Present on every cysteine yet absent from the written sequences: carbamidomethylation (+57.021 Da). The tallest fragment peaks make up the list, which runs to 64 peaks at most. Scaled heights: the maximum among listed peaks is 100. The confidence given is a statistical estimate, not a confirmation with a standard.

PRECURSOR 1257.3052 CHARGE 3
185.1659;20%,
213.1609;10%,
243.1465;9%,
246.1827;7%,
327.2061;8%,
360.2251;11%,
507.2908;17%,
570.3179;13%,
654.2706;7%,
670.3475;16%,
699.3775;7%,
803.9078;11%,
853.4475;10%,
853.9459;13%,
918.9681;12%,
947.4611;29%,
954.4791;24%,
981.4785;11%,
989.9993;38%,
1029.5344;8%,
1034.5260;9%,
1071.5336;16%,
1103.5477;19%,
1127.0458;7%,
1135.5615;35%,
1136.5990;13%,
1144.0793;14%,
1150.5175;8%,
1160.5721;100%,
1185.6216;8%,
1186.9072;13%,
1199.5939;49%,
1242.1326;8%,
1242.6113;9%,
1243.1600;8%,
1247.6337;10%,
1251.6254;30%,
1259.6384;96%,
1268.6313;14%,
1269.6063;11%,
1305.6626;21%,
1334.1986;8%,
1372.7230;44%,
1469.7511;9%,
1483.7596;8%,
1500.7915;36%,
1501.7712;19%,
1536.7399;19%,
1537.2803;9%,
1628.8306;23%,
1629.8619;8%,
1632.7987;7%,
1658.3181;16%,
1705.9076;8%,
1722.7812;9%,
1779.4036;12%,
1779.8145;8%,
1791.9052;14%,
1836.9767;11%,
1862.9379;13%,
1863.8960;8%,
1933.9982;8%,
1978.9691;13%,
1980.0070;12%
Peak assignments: 1160.5721 = y10, 1259.6384 = y11, 1199.5939 = b20^2+, 1372.7230 = y12, 989.9993 = b17^2+, 1500.7915 = y13, 1135.5615 = b19^2+, 1251.6254 = y22^2+, 947.4611 = y7, 954.4791 = b16^2+, 1628.8306 = y14, 1305.6626 = b22^2+, 185.1659 = a2, 1103.5477 = y9, 507.2908 = y4, 1071.5336 = b18^2+, 670.3475 = y5, 1658.3181 = y28^2+, 1268.6313 = b10, 1791.9052 = y15, 570.3179 = b5, 853.9459 = b14^2+ 13C, 1862.9379 = y16, 1978.9691 = b17, 918.9681 = b15^2+, 1779.4036 = y30^2+, 803.9078 = b13^2+, 360.2251 = y3, 981.4785 = b17-NH3^2+, 213.1609 = b2, 1247.6337 = b21-NH3^2+, 853.4475 = b14^2+, 1242.6113 = y11-NH3, 243.1465 = int NK, 1705.9076 = b14, 1334.1986 = b23^2+, 1483.7596 = y13-NH3, 327.2061 = b3, 1933.9982 = y17, 699.3775 = b6, 246.1827 = y2, 1127.0458 = b19-NH3^2+
Best candidate: VINKDEYYSRPLQVMAAYQQIVGGVNYYFNVK - high
Mods: none | Chemical formula: C174H261N43O49S | Calculated mass: 3768.8974 Da | Matched intensity: 80% | Backbone bonds with an ion: 22 of 31 | Protein: Cystatin-D (CST5, P28325) | Location: 58-89 | Species: Homo sapiens | Order not fixed by the main ion series: V1-I2, Y7-R10, P11-Q13, G24-V25, N26-Y27, V31-K32

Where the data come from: Sample source (organism): Homo sapiens. The enzyme used for digestion was trypsin. Fragmentation technique: HCD.